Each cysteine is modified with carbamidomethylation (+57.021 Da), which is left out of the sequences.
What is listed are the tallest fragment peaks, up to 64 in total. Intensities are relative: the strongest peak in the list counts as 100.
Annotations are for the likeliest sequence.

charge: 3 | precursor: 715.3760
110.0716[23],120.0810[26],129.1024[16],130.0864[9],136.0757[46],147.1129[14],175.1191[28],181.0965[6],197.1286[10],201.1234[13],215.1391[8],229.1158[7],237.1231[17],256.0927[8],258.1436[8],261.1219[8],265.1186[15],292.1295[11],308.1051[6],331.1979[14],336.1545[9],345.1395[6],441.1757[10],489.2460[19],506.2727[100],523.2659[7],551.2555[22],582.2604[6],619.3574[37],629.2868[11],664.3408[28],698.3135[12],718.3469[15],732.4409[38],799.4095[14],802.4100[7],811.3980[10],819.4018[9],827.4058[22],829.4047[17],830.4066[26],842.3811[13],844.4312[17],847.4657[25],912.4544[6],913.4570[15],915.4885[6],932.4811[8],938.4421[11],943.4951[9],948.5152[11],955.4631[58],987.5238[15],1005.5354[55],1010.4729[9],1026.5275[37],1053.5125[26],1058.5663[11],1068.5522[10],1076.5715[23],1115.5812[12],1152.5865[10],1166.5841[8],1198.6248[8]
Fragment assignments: 175.1191 = y1 +R, 506.2727 = y4 +PYA, 619.3574 = y5 +I, 732.4409 = y6 +I, 847.4657 = y7 +D, 948.5152 = y8 +T, 1005.5354 = y9 +G, 1076.5715 = y10 +A, 551.2555 = b5, 664.3408 = b6 +I, 827.4058 = b7 +Y, 955.4631 = b8 +Q, 1068.5522 = b9 +L, 489.2460 = y4-NH3, 987.5238 = y9-H2O, 1058.5663 = y10-H2O, 938.4421 = b8-NH3, 523.2659 = a5, 799.4095 = a7, 201.1234 = internal-DI-CO, 229.1158 = internal-DI, 261.1219 = internal-PY, 292.1295 = internal-YQ, 345.1395 = internal-AGTD, 110.0716 = immonium H, 136.0757 = immonium Y
Peptide: LNGHEIYQLAGTDIIPYAR
ID confidence: 99%
Close rivals: none close
Elemental formula: C97H150N26O29
Calculated mass: 2143.1062 Da
Backbone bonds with an ion: 12 of 18
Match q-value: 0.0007
Residues the ladder does not order: L1-E5, P16-A18

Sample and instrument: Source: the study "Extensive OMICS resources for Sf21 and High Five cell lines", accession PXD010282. Species in the dataset: Spodoptera frugiperda and Trichoplusia ni. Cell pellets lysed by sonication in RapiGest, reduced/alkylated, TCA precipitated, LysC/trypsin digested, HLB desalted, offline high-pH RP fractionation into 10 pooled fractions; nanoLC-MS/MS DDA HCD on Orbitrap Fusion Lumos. Conditions of this sample: strain: Sf21; material: cells; extract: tryptic peptides, high pH reversed-phase prefractionated; method: MaxQuant Andromeda peak list, HCD FTMS. The peptides come from proteins digested with trypsin. Multiply charged fragments may be listed at their singly charged m/z, since the data were charge-deconvoluted.